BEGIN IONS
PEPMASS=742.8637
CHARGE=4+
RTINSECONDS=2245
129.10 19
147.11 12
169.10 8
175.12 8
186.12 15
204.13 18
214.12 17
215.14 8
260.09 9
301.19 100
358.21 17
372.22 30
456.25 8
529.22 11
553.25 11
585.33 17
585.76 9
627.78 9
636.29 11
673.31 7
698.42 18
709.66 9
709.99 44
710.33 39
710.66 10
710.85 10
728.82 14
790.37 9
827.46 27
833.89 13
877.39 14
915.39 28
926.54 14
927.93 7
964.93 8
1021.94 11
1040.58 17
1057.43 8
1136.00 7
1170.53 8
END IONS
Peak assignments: {"147.11": "y1+ +K", "204.13": "y2+ +G", "301.19": "y3+ +P", "372.22": "y4+ +A", "585.33": "y6+ +NV", "698.42": "y7+ +I", "827.46": "y8+ +E", "926.54": "y9+ +V", "1040.58": "y10+ +N", "1057.43": "b8+", "529.22": "b8++", "1170.53": "b9+ +L", "585.76": "b9++", "636.29": "b10++ +T", "728.82": "b12++ +GQ", "553.25": "b14+++ +NS", "915.39": "b16++ +GD", "964.93": "b17++ +V", "1021.94": "b18++ +N", "1136.00": "b20++ +VE", "129.10": "y1-H2O+", "186.12": "y2-H2O+", "169.10": "internal AP", "214.12": "internal VN", "215.14": "internal LT", "260.09": "internal SGD", "456.25": "internal NVEI"}
Match: NH[+57.0215]KEEM[+15.9949]SQLTGQNSGDVNVEINVAPGK
Assignment confidence: 0.30
Not ruled out: [+57.0215]-NHKEEM[+15.9949]SQLTGQNSGDVNVEINVAPGK [0.15]; NHK[+57.0215]EEM[+15.9949]SQLTGQNSGDVNVEINVAPGK [0.15]; NHKE[+57.0215]EM[+15.9949]SQLTGQNSGDVNVEINVAPGK [0.05]; other [0.35]
The peaks do not settle the modification site.

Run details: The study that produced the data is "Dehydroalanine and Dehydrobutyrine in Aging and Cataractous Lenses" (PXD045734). The sample was sourced from Homo sapiens. Sample details: material: lens fiber cells; extract: urea-insoluble fraction; lens region: cortex. Proteolytic enzyme: trypsin. Instrument: Q Exactive (fragmentation by HCD).